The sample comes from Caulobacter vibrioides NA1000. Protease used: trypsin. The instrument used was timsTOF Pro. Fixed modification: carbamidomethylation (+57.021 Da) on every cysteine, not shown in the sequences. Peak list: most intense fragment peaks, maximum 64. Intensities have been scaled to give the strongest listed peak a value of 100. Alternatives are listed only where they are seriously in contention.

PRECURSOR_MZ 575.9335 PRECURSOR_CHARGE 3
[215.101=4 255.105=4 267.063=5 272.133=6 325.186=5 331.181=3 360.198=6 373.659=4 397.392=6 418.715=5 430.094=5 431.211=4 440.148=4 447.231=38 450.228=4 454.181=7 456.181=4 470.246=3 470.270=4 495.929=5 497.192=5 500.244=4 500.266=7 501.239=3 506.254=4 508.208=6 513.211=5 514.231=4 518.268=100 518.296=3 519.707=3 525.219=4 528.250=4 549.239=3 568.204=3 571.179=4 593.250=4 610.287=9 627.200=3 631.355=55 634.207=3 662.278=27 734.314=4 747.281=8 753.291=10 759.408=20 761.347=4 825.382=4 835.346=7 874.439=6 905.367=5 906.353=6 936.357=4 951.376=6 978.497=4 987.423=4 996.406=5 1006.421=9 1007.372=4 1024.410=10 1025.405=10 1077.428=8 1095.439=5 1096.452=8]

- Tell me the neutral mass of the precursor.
  That works out to 1724.779 Da: (m/z − 1.00728) × 3.

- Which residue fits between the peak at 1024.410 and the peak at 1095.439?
  The separation is 71.029, consistent with alanine (A) at residue mass 71.037.

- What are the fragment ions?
  360.198 (y3); 447.231 (y4); 518.268 (y5); 631.355 (y6); 759.408 (y8); 874.439 (y9); 593.250 (b5); 753.291 (b6); 1024.410 (b9); 1095.439 (b10); 272.133 (y2-NH3); 500.266 (y5-H2O); 501.239 (y5-NH3); 1007.372 (b9-NH3); 1077.428 (b10-H2O); 996.406 (a9); 215.101 (VD internal); 1025.405 (b9 iso1)

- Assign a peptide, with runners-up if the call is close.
  * FTTQDCVDGAIASANR | confident, 99%

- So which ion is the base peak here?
  Peak at m/z 518.268, assigned y5: the last 5 residues (ASANR), charge 1+.

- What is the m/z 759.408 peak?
  mz=759.408; ion=y8; description=the last 8 residues (GAIASANR), charge 1+

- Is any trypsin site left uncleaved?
  Missed cleavages: none.